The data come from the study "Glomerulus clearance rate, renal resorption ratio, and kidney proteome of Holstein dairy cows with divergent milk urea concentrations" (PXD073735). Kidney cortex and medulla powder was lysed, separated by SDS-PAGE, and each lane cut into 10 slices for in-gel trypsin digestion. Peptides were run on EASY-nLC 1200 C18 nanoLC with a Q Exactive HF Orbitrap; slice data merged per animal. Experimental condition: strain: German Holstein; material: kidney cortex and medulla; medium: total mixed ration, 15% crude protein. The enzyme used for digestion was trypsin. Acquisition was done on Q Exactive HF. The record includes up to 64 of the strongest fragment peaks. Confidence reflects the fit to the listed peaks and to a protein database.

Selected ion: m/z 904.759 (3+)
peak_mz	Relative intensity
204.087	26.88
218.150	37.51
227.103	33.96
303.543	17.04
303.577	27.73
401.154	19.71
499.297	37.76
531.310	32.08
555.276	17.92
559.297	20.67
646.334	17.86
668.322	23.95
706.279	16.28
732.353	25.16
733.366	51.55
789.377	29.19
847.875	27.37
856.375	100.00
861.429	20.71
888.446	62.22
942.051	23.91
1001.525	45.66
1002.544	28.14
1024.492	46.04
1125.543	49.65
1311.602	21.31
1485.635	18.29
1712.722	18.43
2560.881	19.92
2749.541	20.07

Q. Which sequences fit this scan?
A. SPDVGLYGVIPEC(pam)GETYQSDLAEAK, 99%

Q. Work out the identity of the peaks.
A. 218.15 [y2], 227.10 [PE internal], 531.31 [y5], 646.33 [y6], 732.35 [b7], 733.37 [y7], 789.38 [b8], 847.88 [y15-NH3²⁺], 856.38 [y15²⁺], 861.43 [y8], 888.45 [b9], 1001.53 [b10], 1024.49 [y9], 1125.54 [y10], 1311.60 [y12], 1485.64 [y13]

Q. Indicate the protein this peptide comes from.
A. Ras GTPase-activating-like protein IQGAP1 (IQGAP1, A0A3Q1MIB0), residues 648 to 672.

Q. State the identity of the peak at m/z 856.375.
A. m/z 856.375 corresponds to y15²⁺, i.e. the last 15 residues (PECGETYQSDLAEAK), charge 2+.